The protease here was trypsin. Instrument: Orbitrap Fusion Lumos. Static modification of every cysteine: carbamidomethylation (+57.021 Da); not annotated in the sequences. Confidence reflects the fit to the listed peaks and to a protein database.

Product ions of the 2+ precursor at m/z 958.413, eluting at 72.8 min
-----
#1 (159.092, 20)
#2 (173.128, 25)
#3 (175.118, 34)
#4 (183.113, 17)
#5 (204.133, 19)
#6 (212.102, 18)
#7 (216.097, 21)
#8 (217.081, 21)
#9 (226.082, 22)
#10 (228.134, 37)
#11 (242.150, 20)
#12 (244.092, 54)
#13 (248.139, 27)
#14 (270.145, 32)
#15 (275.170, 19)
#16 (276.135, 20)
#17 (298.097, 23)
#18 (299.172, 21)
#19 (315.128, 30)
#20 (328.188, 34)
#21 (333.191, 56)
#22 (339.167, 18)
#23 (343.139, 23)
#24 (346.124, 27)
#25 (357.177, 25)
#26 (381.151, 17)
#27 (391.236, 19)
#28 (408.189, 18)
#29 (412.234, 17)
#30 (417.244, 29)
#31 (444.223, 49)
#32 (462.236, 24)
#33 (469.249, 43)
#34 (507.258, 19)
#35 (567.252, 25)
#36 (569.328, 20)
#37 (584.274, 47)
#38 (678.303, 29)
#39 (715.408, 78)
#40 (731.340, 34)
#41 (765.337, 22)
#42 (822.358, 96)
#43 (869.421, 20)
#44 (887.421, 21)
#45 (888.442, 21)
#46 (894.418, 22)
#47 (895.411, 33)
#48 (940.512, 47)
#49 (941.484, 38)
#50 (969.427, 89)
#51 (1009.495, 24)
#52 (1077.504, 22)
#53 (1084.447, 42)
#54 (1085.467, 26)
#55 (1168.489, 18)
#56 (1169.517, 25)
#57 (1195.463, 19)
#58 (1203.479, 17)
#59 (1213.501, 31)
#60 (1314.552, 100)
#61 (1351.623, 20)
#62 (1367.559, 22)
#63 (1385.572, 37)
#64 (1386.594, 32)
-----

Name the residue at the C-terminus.
That is lysine (K).

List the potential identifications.
* SSINEATEDFGSSEEWK [high]

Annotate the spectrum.
| m/z | ion |
|---|---|
| 333.191 | y2 +WK |
| 462.236 | y3 +E |
| 678.303 | y5 +SE |
| 765.337 | y6 +S |
| 822.358 | y7 +G |
| 969.427 | y8 +F |
| 1084.447 | y9 +D |
| 1213.501 | y10 +E |
| 1314.552 | y11 +T |
| 1385.572 | y12 +A |
| 444.223 | y3-H2O |
| 1367.559 | y12-H2O |
| 270.145 | b3-H2O |
| 584.274 | b6-H2O |
| 315.128 | internal NEA |
| 339.167 | internal INE-H2O |
| 346.124 | internal TED |
| 357.177 | internal INE |
| 159.092 | immonium W |

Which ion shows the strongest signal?
At m/z 1314.552: y11, corresponding to the last 11 residues (TEDFGSSEEWK), charge 1+.